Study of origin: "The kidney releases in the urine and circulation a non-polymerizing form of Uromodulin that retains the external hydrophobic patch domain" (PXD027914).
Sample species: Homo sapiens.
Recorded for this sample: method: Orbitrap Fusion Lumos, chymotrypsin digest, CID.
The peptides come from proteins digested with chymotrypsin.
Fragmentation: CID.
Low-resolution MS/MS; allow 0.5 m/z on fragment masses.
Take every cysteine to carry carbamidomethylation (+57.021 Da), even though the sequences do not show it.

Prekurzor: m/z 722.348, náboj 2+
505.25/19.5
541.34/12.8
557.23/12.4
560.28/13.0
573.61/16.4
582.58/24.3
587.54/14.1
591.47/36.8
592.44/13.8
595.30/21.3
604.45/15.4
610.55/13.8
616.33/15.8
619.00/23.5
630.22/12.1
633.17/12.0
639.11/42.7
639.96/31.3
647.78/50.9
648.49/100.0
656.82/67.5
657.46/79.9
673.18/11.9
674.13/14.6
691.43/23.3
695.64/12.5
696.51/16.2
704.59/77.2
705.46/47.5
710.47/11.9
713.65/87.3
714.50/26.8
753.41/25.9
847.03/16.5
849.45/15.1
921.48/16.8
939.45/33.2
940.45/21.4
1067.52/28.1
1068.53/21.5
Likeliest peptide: TTHSPAGTSVQNML
Match probability: 99%
Modifications: none
Molecular formula: C59H98N18O22S
Intensity explained: 37%
Cleavages seen: 7 of 13
Protein's organism: Homo sapiens
Neutral mass: 1442.681 Da
Residues the ladder does not order: T1-A6, G7-T8
Fragment assignments:
* 505.25 = y4
* 604.45 = y5
* 691.43 = y6
* 849.45 = y8
* 595.30 = b6
* 753.41 = b8
* 939.45 = b10
* 1067.52 = b11
* 591.47 = b12²⁺
* 656.82 = b13²⁺
* 921.48 = b10-H2O
* 713.65 = precursor-H2O²⁺
* 940.45 = b10+i
* 1068.53 = b11+i